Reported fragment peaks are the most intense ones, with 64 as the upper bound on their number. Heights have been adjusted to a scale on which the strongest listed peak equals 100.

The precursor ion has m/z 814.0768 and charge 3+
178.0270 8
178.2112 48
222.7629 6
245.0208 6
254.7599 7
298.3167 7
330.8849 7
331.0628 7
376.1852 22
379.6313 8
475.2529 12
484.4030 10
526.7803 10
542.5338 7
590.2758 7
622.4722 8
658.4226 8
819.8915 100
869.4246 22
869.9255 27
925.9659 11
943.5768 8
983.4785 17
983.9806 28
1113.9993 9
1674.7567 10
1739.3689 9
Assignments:
526.7803: y10²⁺
819.8915: y16²⁺
869.4246: y17²⁺ +V
925.9659: y18²⁺ +I
983.4785: y19²⁺ +D
376.1852: b3 +(+42.01)-SVF
475.2529: b4 +V
590.2758: b5 +D
869.9255: y17²⁺ isotope
983.9806: y19²⁺ isotope
Suggested sequence: (+42.01)-SVFVDIVPGSETDSPRPAAPSNR (prob. 90%)
Modified residues: acetylation on the N-terminus
Precursor error: +2.3 ppm
Cleavages seen: 6 of 22
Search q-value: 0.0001
Source protein: Taurine transport system permease protein TauC (MSMEG_0113, A0QNP1)
Residues: 2-24
Neutral mass: 2439.209 Da
Order not shown by the fragments: S1-F3, P8-D13, S14-R23

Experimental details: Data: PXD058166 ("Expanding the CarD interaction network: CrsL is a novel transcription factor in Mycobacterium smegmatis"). Organism: Mycolicibacterium smegmatis. Recorded for this sample: material: cells; genotype: ApeB-FLAG; treatment: anhydrotetracycline induction; dose: 10 ng/mL anhydrotetracycline; time: stationary phase (24 h); medium: Middlebrook 7H9 with 0.2% glycerol and 0.05% Tween 80; extract: anti-FLAG immunoprecipitation eluate. Enzymatic digestion was performed using trypsin. The instrument in this experiment was Orbitrap Fusion Lumos; ions were fragmented by HCD.